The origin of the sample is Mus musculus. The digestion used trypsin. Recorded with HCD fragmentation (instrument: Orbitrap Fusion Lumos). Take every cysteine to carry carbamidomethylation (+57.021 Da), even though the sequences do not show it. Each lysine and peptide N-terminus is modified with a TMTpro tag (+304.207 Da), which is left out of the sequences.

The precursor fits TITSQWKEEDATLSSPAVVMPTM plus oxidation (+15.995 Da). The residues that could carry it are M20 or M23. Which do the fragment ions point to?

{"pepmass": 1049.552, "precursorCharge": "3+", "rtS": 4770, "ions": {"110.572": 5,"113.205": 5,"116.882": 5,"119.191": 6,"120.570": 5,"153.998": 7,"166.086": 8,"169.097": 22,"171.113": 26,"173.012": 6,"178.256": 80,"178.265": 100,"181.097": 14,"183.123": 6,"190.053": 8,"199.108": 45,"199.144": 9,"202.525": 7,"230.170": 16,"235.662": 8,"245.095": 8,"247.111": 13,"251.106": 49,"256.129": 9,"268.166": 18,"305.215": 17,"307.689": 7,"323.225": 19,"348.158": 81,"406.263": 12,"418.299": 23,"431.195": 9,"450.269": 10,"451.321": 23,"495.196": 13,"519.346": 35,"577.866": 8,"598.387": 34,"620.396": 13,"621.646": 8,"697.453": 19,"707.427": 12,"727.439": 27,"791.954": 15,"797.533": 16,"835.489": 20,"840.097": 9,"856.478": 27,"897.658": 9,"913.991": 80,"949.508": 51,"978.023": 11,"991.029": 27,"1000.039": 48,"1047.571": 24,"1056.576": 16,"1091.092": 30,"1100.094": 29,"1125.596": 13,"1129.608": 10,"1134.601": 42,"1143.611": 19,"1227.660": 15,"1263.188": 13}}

For y2 at 251.106 and y3 at 348.158, M20 gives a match and placement on M23 gives none. M20 bears the modification, and the peptide is TITSQWKEEDATLSSPAVVM(+15.99)PTM.

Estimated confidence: 98%
Assigned peaks: 251.106 is y2 | 348.158 is y3 | 495.196 is y4 | 406.263 is b1 | 519.346 is b2 | 620.396 is b3 | 707.427 is b4 | 835.489 is b5 | 727.439 is b7++ | 791.954 is b8++ | 856.478 is b9++ | 913.991 is b10++ | 949.508 is b11++ | 1000.039 is b12++ | 1056.576 is b13++ | 1100.094 is b14++ | 1143.611 is b15++ | 1227.660 is b17++ | 431.195 is y4-CH4SO | 991.029 is b12-H2O++ | 1047.571 is b13-H2O++ | 1091.092 is b14-H2O++ | 1134.601 is b15-H2O++ | 169.097 is int PA | 171.113 is int AV | 181.097 is int PT-H2O | 199.108 is int PT | 199.144 is int VV | 245.095 is int M(+15.99)P | 247.111 is int VM(+15.99) | 256.129 is int SPA | 268.166 is int PAV | 305.215 is intact tag